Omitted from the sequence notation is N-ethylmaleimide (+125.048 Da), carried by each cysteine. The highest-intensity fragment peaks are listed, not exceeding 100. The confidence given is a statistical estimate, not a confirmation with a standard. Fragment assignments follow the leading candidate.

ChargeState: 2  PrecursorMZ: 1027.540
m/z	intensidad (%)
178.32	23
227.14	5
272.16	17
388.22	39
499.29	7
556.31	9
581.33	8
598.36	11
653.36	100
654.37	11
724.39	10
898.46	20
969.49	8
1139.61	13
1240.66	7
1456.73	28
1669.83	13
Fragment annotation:
272.16  b3
388.22  y4
499.29  b5
556.31  y6
581.33  b6-NH3
598.36  b6
653.36  y7
724.39  y8
898.46  y10
969.49  y11
1139.61  y13
1240.66  y14
1456.73  y16
1669.83  y18
Match: SALLNVDTTLGASSAPPAPSGK
Match probability: 99%
Not ruled out: n/a
Chemical formula: C88H148N24O32 | Matched intensity: 88% | Source protein: Protein arginine methyltransferase NDUFAF7 (FGENESH: predicted gene_1.70, A0A0K3C3Q9) | Protein's organism: Rhodotorula toruloides | Measured neutral mass: 2053.065 Da | Order not fixed by the main ion series: S1-L3, D7-T8, L10-G11, P17-A18, P19-K22

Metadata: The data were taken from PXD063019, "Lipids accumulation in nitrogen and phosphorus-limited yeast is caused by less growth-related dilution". The study's record names Yarrowia lipolytica and Rhodotorula toruloides. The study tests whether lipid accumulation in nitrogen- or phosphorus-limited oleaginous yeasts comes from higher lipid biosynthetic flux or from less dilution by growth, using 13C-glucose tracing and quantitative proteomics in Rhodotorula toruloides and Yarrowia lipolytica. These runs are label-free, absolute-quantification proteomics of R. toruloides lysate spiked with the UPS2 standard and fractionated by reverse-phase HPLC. Sample details: strain: IFO0880; material: cells; method: label-free data-dependent acquisition, Orbitrap Fusion Lumos. The digesting enzyme was trypsin. Fragment ions were generated by HCD.